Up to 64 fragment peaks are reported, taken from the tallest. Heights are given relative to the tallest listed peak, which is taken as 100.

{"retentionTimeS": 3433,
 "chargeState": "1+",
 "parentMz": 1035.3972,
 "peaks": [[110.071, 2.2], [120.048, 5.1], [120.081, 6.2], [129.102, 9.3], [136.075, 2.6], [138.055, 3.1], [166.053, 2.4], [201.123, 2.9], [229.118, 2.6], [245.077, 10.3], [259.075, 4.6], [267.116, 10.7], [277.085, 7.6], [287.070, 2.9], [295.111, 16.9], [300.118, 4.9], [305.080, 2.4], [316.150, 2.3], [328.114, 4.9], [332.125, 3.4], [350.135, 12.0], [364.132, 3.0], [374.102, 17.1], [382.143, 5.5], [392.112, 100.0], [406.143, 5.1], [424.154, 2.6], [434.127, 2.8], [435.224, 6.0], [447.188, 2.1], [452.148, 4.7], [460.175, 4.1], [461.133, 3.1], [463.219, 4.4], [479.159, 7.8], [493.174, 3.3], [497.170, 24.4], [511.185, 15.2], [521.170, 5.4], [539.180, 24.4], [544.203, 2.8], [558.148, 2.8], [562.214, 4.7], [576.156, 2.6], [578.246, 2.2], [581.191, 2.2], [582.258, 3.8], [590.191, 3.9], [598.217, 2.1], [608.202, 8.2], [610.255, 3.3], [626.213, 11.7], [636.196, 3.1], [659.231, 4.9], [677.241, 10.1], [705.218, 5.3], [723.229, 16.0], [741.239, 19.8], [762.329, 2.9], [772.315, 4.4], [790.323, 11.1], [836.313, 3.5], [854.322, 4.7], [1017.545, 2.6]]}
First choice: DEM[+15.9949]FSDIY
P(correct): 0.99
Molecular formula: C45H62N8O18S
Theoretical neutral mass: 1034.3903 Da
Precursor error: -0.3 ppm
Bonds covered: 6 of 7
Neutral mass: 1034.390 Da
Peak assignments: 120.08 imm(F), 136.08 imm(Y), 201.12 internal DI-CO, 229.12 internal DI, 245.08 b2, 259.08 internal EM[+15.9949]-H2O, 267.12 internal M[+15.9949]F-CO, 277.09 internal EM[+15.9949], 295.11 internal M[+15.9949]F, 316.15 internal SDI, 328.11 b3-CH4SO, 332.13 internal FSD-H2O, 350.14 internal FSD, 364.13 internal M[+15.9949]FS-H2O, 382.14 internal M[+15.9949]FS, 392.11 b3, 406.14 internal EM[+15.9949]F-H2O, 424.15 internal EM[+15.9949]F, 463.22 internal FSDI, 497.17 internal M[+15.9949]FSD, 511.19 a4, 521.17 b4-H2O, 539.18 b4, 562.21 b5-CH4SO, 598.22 a5, 608.20 b5-H2O, 626.21 b5, 677.24 b6-CH4SO, 723.23 b6-H2O, 741.24 b6, 790.32 b7-CH4SO, 836.31 b7-H2O, 854.32 b7

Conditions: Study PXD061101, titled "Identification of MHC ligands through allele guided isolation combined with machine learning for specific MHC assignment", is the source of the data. Sample organism: Homo sapiens. Sample details: strain: LP-1; material: cell line MHC class I immunopeptides; extract: 35% acetonitrile C18 elution. Digestion protocol: none (no protease). MS instrument: Q Exactive | fragmentation: HCD.